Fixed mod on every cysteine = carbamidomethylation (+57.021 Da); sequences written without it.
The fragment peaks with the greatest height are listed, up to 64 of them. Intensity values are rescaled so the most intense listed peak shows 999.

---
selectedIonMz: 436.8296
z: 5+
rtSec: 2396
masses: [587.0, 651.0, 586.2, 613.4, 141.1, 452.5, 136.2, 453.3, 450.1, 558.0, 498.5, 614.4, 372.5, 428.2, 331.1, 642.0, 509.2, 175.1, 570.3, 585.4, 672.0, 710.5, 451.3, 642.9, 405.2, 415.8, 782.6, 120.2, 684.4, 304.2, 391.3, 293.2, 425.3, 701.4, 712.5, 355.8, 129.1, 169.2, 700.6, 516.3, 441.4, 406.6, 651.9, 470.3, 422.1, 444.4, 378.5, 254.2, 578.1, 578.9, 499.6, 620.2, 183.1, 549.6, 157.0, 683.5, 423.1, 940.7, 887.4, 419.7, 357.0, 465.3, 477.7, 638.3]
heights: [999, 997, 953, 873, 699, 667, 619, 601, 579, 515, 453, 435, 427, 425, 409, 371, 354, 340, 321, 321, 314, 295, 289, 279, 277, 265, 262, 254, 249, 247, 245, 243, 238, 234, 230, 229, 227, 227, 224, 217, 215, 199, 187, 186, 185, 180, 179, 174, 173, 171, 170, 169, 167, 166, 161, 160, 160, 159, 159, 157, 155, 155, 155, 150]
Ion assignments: 175.1 [y1 +R], 331.1 [y2 +R], 304.2 [y4^2 +FE], 509.2 [y7^2 +ICH], 558.0 [y8^2 +P], 586.2 [y9^2 +G], 651.0 [y10^2 +E], 700.6 [y11^2 +V], 169.2 [b2 +AP], 422.1 [b4 +PR], 887.4 [y6-NH3], 405.2 [b4-NH3], 141.1 [a2], 391.3 [b7^2 or y9^3], 120.2 [Imm-F], 136.2 [Imm-Y]
Peptide call: APPRPVYVEGPICHFERR
Conf.: 99%
Other contenders: none
Modifications: only the fixed ones
Formula: C98H150N30O25S
Theoretical neutral mass: 2179.1109 Da
Precursor mass error: +0.3 ppm
Cleavages seen: 10 of 17
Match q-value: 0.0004
Source protein: Uncharacterized protein (BK022_14285, A0A1S1P697)
Neutral mass: 2179.112 Da

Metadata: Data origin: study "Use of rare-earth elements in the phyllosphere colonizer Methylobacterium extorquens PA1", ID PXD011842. The origin of the sample is Methylorubrum extorquens PA1. Experimental condition: strain: PA1; material: bacterial cells; setting: in planta (Arabidopsis thaliana phyllosphere). Cleavage enzyme: trypsin. Measured on Orbitrap Fusion (HCD). The fragment scans are low resolution (about ±0.5 m/z).